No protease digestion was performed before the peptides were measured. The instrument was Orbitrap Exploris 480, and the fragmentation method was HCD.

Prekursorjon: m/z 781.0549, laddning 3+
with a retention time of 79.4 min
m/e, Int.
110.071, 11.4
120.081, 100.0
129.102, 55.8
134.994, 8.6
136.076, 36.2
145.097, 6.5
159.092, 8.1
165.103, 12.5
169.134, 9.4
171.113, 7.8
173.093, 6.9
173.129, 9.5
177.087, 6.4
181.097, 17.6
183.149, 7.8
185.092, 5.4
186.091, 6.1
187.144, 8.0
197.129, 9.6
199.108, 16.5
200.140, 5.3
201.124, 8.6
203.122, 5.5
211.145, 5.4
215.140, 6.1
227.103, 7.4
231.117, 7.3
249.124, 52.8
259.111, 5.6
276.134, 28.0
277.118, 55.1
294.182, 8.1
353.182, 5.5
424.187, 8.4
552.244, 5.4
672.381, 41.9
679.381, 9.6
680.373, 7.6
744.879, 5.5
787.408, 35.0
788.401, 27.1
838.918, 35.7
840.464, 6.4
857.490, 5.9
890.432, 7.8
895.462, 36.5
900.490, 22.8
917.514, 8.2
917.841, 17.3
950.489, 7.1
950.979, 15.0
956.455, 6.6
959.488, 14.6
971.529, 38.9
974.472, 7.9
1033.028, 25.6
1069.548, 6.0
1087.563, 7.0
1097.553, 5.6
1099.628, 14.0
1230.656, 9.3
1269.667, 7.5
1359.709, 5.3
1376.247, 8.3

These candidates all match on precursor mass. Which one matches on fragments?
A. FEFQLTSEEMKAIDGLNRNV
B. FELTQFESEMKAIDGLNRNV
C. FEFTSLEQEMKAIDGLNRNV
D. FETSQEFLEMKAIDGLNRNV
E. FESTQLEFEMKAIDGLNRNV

A - FEFQLTSEEMKAIDGLNRNV.

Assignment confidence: 99%
Annotated peaks:
120.081 → Imm-F
171.113 → int(GL)
187.144 → int(LT-CO)
197.129 → int(LT-H2O)
200.140 → int(KA)
215.140 → int(LT)
249.124 → a2
259.111 → b2-H2O
276.134 → int(FQ)
277.118 → b2
424.187 → b3
552.244 → b4
672.381 → y6
744.879 → y13²⁺
787.408 → y7
788.401 → y14²⁺
838.918 → y15²⁺
895.462 → y16²⁺
900.490 → y8
950.489 → y17-H2O²⁺
950.979 → y17-NH3²⁺
959.488 → y17²⁺
971.529 → y9
1033.028 → y18²⁺
1097.553 → y19²⁺
1099.628 → y10
1230.656 → y11
1359.709 → y12